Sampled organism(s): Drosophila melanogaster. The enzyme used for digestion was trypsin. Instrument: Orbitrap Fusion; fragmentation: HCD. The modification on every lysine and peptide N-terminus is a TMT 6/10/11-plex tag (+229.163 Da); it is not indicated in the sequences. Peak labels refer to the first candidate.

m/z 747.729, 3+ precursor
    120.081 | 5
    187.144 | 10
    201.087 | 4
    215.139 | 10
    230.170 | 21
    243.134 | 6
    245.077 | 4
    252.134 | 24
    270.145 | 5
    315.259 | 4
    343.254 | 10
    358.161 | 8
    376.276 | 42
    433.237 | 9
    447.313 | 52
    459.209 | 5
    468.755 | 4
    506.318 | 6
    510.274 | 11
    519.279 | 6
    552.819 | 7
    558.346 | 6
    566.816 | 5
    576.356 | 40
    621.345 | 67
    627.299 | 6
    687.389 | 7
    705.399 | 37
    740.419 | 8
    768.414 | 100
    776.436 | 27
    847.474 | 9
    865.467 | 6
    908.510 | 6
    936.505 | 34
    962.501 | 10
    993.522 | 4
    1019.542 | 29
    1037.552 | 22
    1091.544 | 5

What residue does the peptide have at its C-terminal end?
Lysine, written K.

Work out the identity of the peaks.
120.081: Imm-F
187.144: int TL-CO
201.087: int AE
215.139: int TL
230.170: cleaved tag
243.134: int LE
245.077: int ED
252.134: int PAT-H2O
270.145: int PAT
315.259: a1
343.254: b1
358.161: int LED
376.276: y1
447.313: y2
459.209: int TLED
506.318: b2
558.346: y3-H2O
576.356: y3
621.345: b3
627.299: int PATLED
687.389: y4-H2O
705.399: y4
740.419: a4
768.414: b4
776.436: y5
847.474: y6
865.467: b5
908.510: a6
936.505: b6
962.501: y7
1019.542: b7-H2O
1037.552: b7
1091.544: y8

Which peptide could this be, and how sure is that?
IYDFPATLEDAAEEAK [0.99]

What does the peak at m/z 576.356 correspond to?
m/z 576.356 corresponds to y3, i.e. the last 3 residues (EAK), charge 1+.

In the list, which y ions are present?
y1, y2, y3, y4, y5, y6, y7 and y8.